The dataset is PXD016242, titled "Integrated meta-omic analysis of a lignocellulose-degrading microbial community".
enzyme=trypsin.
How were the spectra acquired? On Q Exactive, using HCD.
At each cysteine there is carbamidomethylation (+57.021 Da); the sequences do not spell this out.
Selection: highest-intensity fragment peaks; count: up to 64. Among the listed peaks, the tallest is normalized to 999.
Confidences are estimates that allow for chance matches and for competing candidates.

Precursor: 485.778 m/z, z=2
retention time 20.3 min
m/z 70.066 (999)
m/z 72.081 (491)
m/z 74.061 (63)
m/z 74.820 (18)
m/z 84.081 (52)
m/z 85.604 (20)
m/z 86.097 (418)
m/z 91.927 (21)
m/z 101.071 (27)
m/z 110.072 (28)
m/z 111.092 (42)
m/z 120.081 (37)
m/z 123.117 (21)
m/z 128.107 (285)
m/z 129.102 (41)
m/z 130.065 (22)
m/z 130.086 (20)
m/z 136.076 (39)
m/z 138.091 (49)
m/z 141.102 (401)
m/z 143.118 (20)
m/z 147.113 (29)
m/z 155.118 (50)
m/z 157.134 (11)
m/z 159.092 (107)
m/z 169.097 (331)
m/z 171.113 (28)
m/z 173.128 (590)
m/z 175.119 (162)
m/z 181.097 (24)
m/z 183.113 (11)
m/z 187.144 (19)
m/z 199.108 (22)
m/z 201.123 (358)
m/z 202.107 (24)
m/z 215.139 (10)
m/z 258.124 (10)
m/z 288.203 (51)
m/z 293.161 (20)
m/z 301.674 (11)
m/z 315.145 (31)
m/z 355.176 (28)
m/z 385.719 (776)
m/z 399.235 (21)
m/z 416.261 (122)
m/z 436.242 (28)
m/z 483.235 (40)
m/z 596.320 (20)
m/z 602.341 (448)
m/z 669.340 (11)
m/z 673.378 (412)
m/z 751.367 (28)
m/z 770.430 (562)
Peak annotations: y1+ at 175.12; y2+ at 288.20; y3+ at 416.26; y4+ at 602.34; y4++ at 301.67; y5+ at 673.38; y6+ at 770.43; y6++ at 385.72; y7++ at 436.24; b2+ at 201.12; y3-NH3+ at 399.24; y4-NH3++ at 293.16; b2-H2O+ at 183.11; a2+ at 173.13; int PA-CO at 141.10; int PA at 169.10; int TP-CO at 171.11; int TP-H2O at 181.10; int TP at 199.11; int AW at 258.12; int WQ at 315.15; int PAW at 355.18; int PAWQ at 483.24; int PAWQL at 596.32; immonium P at 70.07; immonium V at 72.08; immonium T at 74.06; immonium L/I at 86.10; immonium Q at 101.07; immonium W at 159.09
Interpretation: VTPAWQLR (99%)
Formula: C45H71N13O11 | Monoisotopic mass: 969.5396 Da | Cleavages seen: 7 of 7 | From protein: Large ribosomal subunit protein uL13 (rplM, B5Y7R3) | Residues: 86-93 | Organism: Coprothermobacter proteolyticus | Observed mass: 969.541 Da | Order not shown by the fragments: none